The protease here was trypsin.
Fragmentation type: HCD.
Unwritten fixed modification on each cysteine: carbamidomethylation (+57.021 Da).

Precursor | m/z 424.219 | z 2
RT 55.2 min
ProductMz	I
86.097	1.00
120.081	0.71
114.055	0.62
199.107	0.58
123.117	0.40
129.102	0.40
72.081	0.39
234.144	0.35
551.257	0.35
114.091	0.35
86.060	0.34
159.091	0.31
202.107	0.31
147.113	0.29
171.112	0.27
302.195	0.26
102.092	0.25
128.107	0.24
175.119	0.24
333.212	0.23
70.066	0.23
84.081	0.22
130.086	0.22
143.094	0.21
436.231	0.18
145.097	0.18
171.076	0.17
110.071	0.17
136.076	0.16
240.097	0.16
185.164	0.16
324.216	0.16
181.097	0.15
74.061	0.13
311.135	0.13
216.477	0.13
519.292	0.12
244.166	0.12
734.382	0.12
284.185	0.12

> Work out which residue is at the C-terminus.
K, lysine.

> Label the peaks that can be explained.
147.113 = y1, 234.144 = y2, 333.212 = y3, 519.292 = y4, 734.382 = y7, 114.055 = b1, 171.076 = b2, 129.102 = y1-18, 130.086 = y1-17, 240.097 = b3-18, 311.135 = b4-18, 86.060 = a1, 72.081 = imm. V, 84.081 = imm. K-17, 159.091 = imm. W

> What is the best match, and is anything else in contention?
[Acetyl]-AGSAWVSK
Chance of being right: 99%

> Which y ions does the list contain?
y1, y2, y3, y4 and y7.

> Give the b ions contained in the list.
b1 and b2.